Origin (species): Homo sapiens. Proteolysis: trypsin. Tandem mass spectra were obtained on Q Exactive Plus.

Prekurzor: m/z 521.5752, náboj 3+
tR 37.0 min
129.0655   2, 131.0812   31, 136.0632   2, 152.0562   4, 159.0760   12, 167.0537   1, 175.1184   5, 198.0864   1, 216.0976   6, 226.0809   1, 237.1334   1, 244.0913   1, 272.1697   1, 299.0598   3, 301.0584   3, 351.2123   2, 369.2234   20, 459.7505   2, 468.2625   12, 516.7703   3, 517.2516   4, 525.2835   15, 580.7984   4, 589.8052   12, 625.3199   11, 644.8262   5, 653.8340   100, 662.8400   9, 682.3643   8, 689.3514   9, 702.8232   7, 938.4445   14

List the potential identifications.
SAGAENPRPFS[Phospho]PPR (0.99)

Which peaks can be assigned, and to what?
129.0655 → int. AG
131.0812 → a2
159.0760 → b2
175.1184 → y1
198.0864 → b3-18
216.0976 → b3
226.0809 → int. EN-18
244.0913 → int. EN
272.1697 → y2
351.2123 → y3-18
369.2234 → y3
468.2625 → y8-98^2+
517.2516 → y8^2+
525.2835 → y9-98^2+
589.8052 → y10-98^2+
625.3199 → y11-98^2+
653.8340 → y12-98^2+
682.3643 → y6-98
689.3514 → y13-98^2+
702.8232 → y12^2+

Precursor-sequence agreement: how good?
Calc. m/z 521.5752, error -0.1 ppm.